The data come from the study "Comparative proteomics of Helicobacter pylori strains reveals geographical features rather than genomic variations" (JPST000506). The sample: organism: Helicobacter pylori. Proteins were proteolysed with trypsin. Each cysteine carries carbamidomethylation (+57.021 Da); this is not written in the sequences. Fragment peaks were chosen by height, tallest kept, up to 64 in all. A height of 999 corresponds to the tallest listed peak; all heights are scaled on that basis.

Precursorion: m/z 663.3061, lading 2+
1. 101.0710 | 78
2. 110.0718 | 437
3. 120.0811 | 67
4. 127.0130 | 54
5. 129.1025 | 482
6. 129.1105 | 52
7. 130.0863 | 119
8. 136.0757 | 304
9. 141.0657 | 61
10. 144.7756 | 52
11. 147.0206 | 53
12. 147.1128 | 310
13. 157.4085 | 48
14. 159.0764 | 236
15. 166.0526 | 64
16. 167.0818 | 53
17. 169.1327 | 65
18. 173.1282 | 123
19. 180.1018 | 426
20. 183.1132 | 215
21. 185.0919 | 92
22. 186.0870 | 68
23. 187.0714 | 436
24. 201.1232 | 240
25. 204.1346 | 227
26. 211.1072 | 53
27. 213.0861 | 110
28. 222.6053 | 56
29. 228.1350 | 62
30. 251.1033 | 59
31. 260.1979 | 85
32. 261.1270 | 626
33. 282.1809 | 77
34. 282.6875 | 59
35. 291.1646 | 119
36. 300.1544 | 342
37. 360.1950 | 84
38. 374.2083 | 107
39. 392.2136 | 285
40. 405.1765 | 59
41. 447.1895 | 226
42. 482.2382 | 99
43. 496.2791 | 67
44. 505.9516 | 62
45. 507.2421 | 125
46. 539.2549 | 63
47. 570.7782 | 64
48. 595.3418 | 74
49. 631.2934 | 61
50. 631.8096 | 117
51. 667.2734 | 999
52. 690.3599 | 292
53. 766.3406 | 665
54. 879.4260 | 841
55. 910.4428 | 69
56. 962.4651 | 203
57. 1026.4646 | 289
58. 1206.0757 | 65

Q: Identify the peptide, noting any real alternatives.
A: GELM(ox)LVCDTSGK
P(correct): 0.99

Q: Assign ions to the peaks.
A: 129.1025 is y1-H2O; 130.0863 is y1-NH3; 147.1128 is y1; 159.0764 is a2; 187.0714 is b2; 204.1346 is y2; 261.1270 is int. LM(ox); 291.1646 is y3; 300.1544 is b3; 360.1950 is int. M(ox)LV; 374.2083 is y4-H2O; 392.2136 is y4; 447.1895 is b4; 496.2791 is b5-CH4SO; 507.2421 is y5; 595.3418 is b6-CH4SO; 667.2734 is y6; 766.3406 is y7; 879.4260 is y8; 962.4651 is y9-CH4SO; 1026.4646 is y9

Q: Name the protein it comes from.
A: DUF177 domain-containing protein (HGK51_01040, A0ABD7CBK0, Helicobacter pylori), residues 45 to 56; the same sequence is also encoded elsewhere (other genes: 6).